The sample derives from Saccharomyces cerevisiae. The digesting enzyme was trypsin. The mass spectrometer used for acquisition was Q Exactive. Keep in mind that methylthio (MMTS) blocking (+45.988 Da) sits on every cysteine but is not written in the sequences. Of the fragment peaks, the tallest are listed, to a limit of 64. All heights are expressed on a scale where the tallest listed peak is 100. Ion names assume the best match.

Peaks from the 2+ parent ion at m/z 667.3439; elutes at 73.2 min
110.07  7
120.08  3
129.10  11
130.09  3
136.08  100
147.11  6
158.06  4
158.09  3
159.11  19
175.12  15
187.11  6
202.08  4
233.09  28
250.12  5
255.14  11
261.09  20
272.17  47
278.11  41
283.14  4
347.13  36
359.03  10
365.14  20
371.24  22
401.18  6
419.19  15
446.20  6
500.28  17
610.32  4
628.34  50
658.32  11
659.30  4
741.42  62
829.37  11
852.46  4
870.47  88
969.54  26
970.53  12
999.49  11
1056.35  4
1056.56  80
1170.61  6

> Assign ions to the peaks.
Y immonium at 136.08; y(1)-NH3 at 158.09; int(SV-CO) at 159.11; y(1) at 175.12; int(SV) at 187.11; int(NS) at 202.08; a(2) at 250.12; y(2)-NH3 at 255.14; b(2)-NH3 at 261.09; y(2) at 272.17; b(2) at 278.11; b(3)-H2O at 347.13; b(3) at 365.14; y(3) at 371.24; b(4)-H2O at 446.20; y(4) at 500.28; y(5) at 628.34; y(6) at 741.42; y(7)-H2O at 852.46; y(7) at 870.47; y(8) at 969.54; y(9) at 1056.56; y(10) at 1170.61

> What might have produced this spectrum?
1. YNSVEIQEVPR (confidence 99%)